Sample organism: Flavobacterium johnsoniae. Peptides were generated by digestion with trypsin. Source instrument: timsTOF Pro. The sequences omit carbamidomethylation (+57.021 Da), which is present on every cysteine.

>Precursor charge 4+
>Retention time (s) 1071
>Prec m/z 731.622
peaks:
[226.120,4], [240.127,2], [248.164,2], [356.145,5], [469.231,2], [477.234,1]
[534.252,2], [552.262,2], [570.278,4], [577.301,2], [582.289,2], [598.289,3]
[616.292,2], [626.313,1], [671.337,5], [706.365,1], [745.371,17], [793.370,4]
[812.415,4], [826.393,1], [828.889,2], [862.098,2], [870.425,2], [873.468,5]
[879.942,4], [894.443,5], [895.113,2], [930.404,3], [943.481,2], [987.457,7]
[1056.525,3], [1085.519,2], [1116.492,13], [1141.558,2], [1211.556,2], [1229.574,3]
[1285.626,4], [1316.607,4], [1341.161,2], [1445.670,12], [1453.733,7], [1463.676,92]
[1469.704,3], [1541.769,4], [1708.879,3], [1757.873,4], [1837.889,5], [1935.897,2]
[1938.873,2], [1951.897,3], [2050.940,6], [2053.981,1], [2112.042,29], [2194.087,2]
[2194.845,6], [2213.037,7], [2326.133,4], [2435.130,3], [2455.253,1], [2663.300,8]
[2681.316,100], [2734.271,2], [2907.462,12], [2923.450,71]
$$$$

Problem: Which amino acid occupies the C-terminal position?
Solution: The residue is lysine (K).

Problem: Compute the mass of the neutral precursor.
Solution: 2922.459 Da, calculated as (m/z − 1.00728) × 4.

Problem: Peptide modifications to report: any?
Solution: No, there is none to report.

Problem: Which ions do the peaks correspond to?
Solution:
248.164,y2
745.371,y7
873.468,y8
1541.769,y15
1757.873,y17
943.481,y18++
2112.042,y20
1056.525,y20++
2326.133,y22
2455.253,y23
862.098,y24+++
2681.316,y25
1341.161,y25++
894.443,y25+++
598.289,b5
812.415,b7
1469.704,b13
570.278,b16+++
1837.889,b17
1951.897,b18
870.425,y17-H2O++
2663.300,y25-H2O
226.120,b2-NH3
2923.450,prec
356.145,PEE internal
469.231,PEEI internal
582.289,PAAENV internal

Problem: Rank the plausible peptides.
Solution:
- NKPEEITPEKTDSPAAENVKPAAEETK (0.99)

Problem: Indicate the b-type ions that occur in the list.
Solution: b5, b7, b13, b16, b17 and b18.